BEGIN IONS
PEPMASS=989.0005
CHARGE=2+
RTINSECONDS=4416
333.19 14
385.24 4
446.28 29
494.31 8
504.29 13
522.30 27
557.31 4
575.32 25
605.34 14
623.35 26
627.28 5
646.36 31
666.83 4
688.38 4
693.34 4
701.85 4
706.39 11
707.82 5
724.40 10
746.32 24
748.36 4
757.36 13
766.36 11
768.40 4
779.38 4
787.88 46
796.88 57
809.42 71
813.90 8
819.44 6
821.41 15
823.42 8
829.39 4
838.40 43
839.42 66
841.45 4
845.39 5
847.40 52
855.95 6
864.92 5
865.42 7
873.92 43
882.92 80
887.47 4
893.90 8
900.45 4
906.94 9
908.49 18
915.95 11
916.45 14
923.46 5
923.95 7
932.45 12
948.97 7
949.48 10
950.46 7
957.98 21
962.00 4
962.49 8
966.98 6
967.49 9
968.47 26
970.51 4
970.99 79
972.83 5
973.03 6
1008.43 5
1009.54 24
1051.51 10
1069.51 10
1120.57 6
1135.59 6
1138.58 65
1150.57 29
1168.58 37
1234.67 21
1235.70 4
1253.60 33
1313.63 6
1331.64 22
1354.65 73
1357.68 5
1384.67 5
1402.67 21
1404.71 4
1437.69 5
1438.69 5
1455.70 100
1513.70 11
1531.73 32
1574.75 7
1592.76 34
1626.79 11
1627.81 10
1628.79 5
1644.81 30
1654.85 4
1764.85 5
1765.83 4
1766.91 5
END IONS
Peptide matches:
1. IVATHTTDETVYAELWK | confident, 99%
PTMs: none
Formula: C90H137N21O29
Calculated monoisotopic mass: 1975.9891 Da
Error: -1.3 ppm
Matched intensity: 79%
Residues the ladder does not order: none
What each peak is:
- 1455.70: y12
- 882.92: y15++
- 1354.65: y11
- 809.42: y6
- 839.42: b8
- 1138.58: y9
- 796.88: y13++
- 847.40: y14++
- 787.88: y13-H2O++
- 873.92: y15-H2O++
- 838.40: y14-H2O++
- 1168.58: b11
- 1592.76: y13
- 1253.60: y10
- 1531.73: b14
- 646.36: y5
- 1644.81: b15
- 446.28: y3
- 1150.57: b11-H2O
- 522.30: b5
- 623.35: b6
- 968.47: b9
- 575.32: y4
- 1009.54: y8
- 1331.64: b12
- 1402.67: b13
- 908.49: y7
- 821.41: b8-H2O
- 605.34: b6-H2O
- 333.19: y2
- 916.45: b16++ iso1
- 504.29: b5-H2O
- 757.36: b14-H2O++
- 932.45: y16++
- 1626.79: b15-H2O
- 766.36: b14++
- 915.95: b16++
- 706.39: b7-H2O
- 1069.51: b10
- 1051.51: b10-H2O
- 724.40: b7
- 906.94: b16-H2O++
- 813.90: b15-H2O++
- 494.31: a5
- 1574.75: y13-H2O
- 923.95: y16-NH3++
- 950.46: b9-H2O
- 1313.63: b12-H2O
- 1120.57: y9-H2O
- 1438.69: y12-H2O iso1
- 1764.85: y15
- 1384.67: b13-H2O
- 1437.69: y12-H2O
- 385.24: b4
- 557.31: y4-H2O
- 701.85: b13++

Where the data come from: Conditions of this sample: organism: acid mine drainage microbial community; material: biofilm; time: time point 0; setting: laboratory bioreactor, 40 °C, aerobic. Enzyme used for proteolysis: trypsin. Instrument and fragmentation method: LTQ Orbitrap Velos, CID.